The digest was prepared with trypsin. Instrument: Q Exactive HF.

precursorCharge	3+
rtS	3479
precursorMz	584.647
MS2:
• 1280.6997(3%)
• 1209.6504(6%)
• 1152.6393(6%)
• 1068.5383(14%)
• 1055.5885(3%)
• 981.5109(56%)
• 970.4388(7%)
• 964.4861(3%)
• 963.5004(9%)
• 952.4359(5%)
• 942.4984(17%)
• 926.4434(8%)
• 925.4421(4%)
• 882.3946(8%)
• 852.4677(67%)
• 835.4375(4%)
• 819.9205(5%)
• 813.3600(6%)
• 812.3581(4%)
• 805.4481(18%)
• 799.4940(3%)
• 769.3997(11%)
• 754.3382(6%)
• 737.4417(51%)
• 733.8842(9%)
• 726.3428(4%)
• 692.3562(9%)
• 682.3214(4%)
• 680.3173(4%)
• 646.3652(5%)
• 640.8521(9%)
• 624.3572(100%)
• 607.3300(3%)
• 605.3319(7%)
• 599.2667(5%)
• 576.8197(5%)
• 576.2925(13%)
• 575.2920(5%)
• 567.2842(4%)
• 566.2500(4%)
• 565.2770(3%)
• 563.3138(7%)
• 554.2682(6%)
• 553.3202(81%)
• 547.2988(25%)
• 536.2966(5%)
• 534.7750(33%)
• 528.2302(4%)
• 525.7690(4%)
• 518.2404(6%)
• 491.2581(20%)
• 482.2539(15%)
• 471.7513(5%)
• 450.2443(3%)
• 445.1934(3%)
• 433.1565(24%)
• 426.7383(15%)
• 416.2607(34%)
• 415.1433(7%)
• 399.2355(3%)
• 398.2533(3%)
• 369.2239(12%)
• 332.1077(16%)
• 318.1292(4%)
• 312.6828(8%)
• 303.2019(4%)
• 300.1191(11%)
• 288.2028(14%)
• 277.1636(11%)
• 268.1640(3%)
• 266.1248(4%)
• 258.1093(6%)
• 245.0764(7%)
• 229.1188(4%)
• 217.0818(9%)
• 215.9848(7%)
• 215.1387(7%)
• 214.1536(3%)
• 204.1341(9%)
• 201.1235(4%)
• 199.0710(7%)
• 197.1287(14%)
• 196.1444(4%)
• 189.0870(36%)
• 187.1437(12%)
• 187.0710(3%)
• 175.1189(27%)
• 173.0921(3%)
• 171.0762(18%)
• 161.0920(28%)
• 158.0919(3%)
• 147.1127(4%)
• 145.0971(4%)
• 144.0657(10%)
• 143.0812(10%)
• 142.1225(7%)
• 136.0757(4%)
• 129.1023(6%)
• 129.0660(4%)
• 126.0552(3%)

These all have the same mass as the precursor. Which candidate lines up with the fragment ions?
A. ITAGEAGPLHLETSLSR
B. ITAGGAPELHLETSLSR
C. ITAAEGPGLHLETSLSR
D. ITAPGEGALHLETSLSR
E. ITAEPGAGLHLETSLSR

Choice A (ITAGEAGPLHLETSLSR).

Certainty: 99%
Ion assignments: y1 at 175.12, y7 at 805.45, y8 at 942.50, b2-H2O at 197.13, a2 at 187.14, y15 2+ at 769.40, y6 at 692.36, y12 2+ at 640.85, y14 2+ at 733.88, y5 at 563.31, y11 2+ at 605.33, b2 at 215.14, y10 at 1152.64, y11 at 1209.65, y8 2+ at 471.75, y10 2+ at 576.82, y16 2+ at 819.92, y12 at 1280.70, y1-NH3 at 158.09, b3-H2O at 268.16, y9 at 1055.59